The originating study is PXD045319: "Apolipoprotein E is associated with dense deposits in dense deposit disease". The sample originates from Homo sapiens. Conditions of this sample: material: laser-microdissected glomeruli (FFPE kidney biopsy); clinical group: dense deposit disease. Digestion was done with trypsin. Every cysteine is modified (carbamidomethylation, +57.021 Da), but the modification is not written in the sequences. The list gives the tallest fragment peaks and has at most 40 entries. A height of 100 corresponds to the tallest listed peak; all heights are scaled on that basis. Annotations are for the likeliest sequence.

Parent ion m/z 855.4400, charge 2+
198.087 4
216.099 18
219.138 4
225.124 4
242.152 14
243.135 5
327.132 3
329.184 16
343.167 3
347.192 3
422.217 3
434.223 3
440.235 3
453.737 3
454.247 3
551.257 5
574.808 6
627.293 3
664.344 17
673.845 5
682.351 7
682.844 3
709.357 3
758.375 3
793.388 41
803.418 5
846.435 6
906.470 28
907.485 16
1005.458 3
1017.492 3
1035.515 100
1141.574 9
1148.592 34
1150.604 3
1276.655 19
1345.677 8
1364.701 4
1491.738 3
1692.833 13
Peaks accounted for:
mz,ion
198.087,int. QS-H2O
216.099,int. QS
219.138,y2
225.124,int. EL-H2O
242.152,int. LQ
243.135,int. EL
329.184,y3-H2O
347.192,y3
422.217,b4
434.223,y4
453.737,b8^2
551.257,b5
574.808,b10^2
664.344,b6
673.845,b12-NH3^2
682.351,b12^2
793.388,b7
846.435,p-H2O^2
906.470,b8
1017.492,b9-H2O
1035.515,b9
1148.592,b10
1276.655,b11
1345.677,b12-H2O
1491.738,b13
Peptide: HGVQELEIELQSQLS
How sure: secure, 99%
Calculated mass: 1708.8632 Da | Precursor error: +1.3 ppm | Matched intensity: 83% | From protein: Keratin, type I cytoskeletal 9 (KRT9, P35527) | Protein positions: 375-389 | Protein's organism: Homo sapiens | Peptide ends: one end was not made by the enzyme